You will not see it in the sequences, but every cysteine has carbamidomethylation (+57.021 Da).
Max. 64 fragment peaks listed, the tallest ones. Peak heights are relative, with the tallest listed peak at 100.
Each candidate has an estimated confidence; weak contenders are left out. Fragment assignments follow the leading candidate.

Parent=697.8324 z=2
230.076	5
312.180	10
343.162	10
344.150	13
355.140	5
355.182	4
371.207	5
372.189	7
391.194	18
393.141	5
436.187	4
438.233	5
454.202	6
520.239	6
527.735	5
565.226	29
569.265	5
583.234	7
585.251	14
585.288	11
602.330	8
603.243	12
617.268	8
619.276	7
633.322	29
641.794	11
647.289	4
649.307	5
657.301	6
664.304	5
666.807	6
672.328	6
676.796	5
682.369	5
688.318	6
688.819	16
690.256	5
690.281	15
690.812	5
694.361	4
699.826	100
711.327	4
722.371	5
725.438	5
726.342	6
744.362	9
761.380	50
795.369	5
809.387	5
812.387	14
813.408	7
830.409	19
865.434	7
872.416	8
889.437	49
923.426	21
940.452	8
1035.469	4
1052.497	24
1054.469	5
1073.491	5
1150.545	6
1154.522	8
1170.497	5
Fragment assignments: y3 +SER (391.194) | y4 +E (520.239) | y5 +L (633.322) | y6 +Q (761.380) | y7 +Q (889.437) | y8 +Y (1052.497) | b2 +ND (230.076) | b3 +I (343.162) | y6-NH3 (744.362) | y6-H2O^2 (372.189) | y7-NH3 (872.416) | y8-NH3 (1035.469) | b9-H2O (1073.491) | prec-H2O^2 (688.819)
Possible peptides:
- NDIYQQLESER (50%)
- NDLYQQLESER (50%)

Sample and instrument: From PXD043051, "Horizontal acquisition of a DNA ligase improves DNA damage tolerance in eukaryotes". Sample source (organism): Adineta vaga. Sample conditions: material: whole animal soluble protein extract. Proteins were cut into peptides with trypsin. Analysis was carried out on timsTOF Pro.